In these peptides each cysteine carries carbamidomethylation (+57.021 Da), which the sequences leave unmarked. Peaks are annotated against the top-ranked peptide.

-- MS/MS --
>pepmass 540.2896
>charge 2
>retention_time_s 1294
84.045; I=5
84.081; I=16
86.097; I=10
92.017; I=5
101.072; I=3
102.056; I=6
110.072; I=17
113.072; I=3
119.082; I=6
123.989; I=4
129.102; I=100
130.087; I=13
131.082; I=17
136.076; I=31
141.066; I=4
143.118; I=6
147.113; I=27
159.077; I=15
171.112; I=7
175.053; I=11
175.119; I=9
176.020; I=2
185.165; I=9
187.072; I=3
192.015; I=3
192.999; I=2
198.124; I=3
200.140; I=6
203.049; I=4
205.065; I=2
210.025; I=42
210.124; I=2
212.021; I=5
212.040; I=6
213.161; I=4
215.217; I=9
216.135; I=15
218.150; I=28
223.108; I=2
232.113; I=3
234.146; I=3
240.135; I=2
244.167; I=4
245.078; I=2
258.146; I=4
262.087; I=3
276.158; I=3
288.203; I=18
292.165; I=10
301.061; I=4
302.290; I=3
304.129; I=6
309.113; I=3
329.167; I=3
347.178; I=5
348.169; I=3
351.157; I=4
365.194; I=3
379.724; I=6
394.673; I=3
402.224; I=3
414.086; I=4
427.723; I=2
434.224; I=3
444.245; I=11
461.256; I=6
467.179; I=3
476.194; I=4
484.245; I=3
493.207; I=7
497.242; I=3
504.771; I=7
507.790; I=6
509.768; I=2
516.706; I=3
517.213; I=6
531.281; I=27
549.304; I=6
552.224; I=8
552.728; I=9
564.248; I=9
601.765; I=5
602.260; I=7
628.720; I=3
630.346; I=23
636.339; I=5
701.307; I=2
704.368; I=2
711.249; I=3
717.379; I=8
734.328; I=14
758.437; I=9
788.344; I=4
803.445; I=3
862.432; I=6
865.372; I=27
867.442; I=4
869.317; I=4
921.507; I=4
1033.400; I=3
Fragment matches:
imm(E-H2O)	84.045
imm(K-NH3)	84.081
imm(E)	102.056
y1-H2O	129.102
y1-NH3	130.087
a2	131.082
imm(Y)	136.076
b2-H2O	141.066
y1	147.113
b2	159.077
y2-H2O	200.140
y2	218.150
b3-H2O	304.129
y7^2	379.724
y4	444.245
y8^2	461.256
y9^2	504.771
y5	531.281
b5	549.304
y6	630.346
b6	636.339
y7	758.437
b8	862.432
y8	921.507
Proposed peptide: ASYKVSPEAK, probability 0.99
Modifications: none; Chemical formula: C48H78N12O16; Calculated monoisotopic mass: 1078.5659 Da; Precursor error: -1.1 ppm; Explained intensity: 47%; Backbone bonds with an ion: 8 of 9; Taxon: Ectocarpus siliculosus

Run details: Sample species: Ectocarpus siliculosus. Recorded for this sample: strain: Ec32; material: histones from isolated nuclei; extract: acid-extracted histones, SDS-PAGE gel band, protease digest. Protease: trypsin. Instrument: Q Exactive HF-X, HCD.